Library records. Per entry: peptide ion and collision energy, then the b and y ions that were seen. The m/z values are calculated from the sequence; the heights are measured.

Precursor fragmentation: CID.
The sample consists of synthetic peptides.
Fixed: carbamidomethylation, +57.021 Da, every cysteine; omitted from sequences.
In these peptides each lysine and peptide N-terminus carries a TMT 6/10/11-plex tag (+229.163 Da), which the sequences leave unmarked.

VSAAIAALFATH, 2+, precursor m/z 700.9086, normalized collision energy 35
257.12 22 y2+
328.16 15 y3+
329.24 9 b1+
330.18 2 y6++
416.27 4 b2+
457.76 2 y9++
475.23 20 y4+
487.31 6 b3+
558.34 22 b4+
588.31 15 y5+
659.35 10 y6+
671.43 39 b5+
730.39 8 y7+
742.47 37 b6+
813.50 100 b7+
843.47 5 y8+
914.51 3 y9+
926.59 92 b8+
985.55 3 y10+
1072.58 15 y11+
1073.66 58 b9+
1144.69 60 b10+
1245.74 58 b11+

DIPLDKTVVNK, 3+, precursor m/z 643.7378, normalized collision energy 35
345.20 36 b1+
376.28 8 y1+
458.28 24 b2+
490.32 14 y2+
555.33 2 b3+
570.86 7 b6++
573.88 100 y6++
589.39 25 y3+
621.38 18 b7++
631.40 3 y7++
668.42 3 b4+
670.91 24 b8++
687.94 2 y8++
688.46 10 y4+
720.45 15 b9++
736.47 79 y9++
777.47 13 b10++
783.45 61 b5+
789.50 8 y5+
793.01 37 y10++
1146.76 1 y6+

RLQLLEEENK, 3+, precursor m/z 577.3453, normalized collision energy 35
188.64 2 y1++
193.64 2 b1++
245.66 2 y2++
314.21 8 b3++
370.75 13 b4++
376.28 39 y1+
386.27 7 b1+
427.29 26 b5++
490.32 46 y2+
491.82 74 b6++
495.77 2 y6++
499.36 7 b2+
552.31 13 y7++
556.34 100 b7++
619.36 38 y3+
620.86 44 b8++
627.41 5 b3+
672.88 7 y9++
677.88 41 b9++
740.50 8 b4+
748.40 36 y4+
853.58 7 b5+
877.45 16 y5+
982.62 5 b6+
990.53 7 y6+
1103.61 2 y7+
1111.67 5 b7+

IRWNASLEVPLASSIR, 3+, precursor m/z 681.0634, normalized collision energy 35
343.25 1 b1+
372.22 10 y7++
400.24 1 b4++
421.76 6 y8++
435.76 2 b5++
462.27 7 y4+
479.28 7 b6++
533.30 15 y5+
535.82 17 b7++
586.34 17 y11++
600.34 81 b8++
646.39 9 y6+
649.87 73 b9++
698.40 3 b10++
743.44 100 y7+
754.94 8 b11++
790.46 13 b12++
799.48 1 b4+
833.98 3 b13++
842.51 17 y8+
870.51 2 b5+
877.49 3 b14++
934.04 2 b15++
957.55 4 b6+
971.55 10 y9+
1070.63 2 b7+
1084.64 3 y10+
1171.67 2 y11+
1199.67 12 b8+
1298.74 8 b9+

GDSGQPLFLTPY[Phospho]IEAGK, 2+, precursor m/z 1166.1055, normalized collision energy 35
376.28 10 y1+
402.22 20 b2+
433.30 8 y2+
489.25 8 b3+
504.33 16 y3+
546.27 9 b4+
633.38 12 y4+
674.33 67 b5+
746.46 6 y5+
771.38 6 b6+
780.92 2 y11++
829.44 1 y12++
884.47 42 b7+
893.47 2 y13++
921.98 1 y14++
965.50 1 y15++
989.49 11 y6+
1023.01 1 y16++
1031.54 53 b8+
1086.54 100 y7+
1144.62 69 b9+
1187.59 59 y8+
1245.67 58 b10+
1300.68 22 y9+
1342.72 1 b11+
1447.74 20 y10+
1560.83 7 y11+
1585.75 4 b12+
1657.88 39 y12+
1698.83 3 b13+
1785.94 1 y13+
1827.88 5 b14+
1842.96 5 y14+
1898.91 3 b15+
1929.99 12 y15+
1955.94 5 b16+

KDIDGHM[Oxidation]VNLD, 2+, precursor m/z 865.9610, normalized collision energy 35
562.83 19 b6++
572.75 13 y10++
587.43 16 b1+
607.28 3 y5+
636.34 45 b7++
685.88 45 b8++
702.46 35 b2+
742.90 97 b9++
744.33 13 y6+
799.44 100 b10++
801.36 71 y7+
815.54 19 b3+
930.57 97 b4+
987.59 6 b5+
1029.47 13 y9+
1124.65 13 b6+
1144.49 13 y10+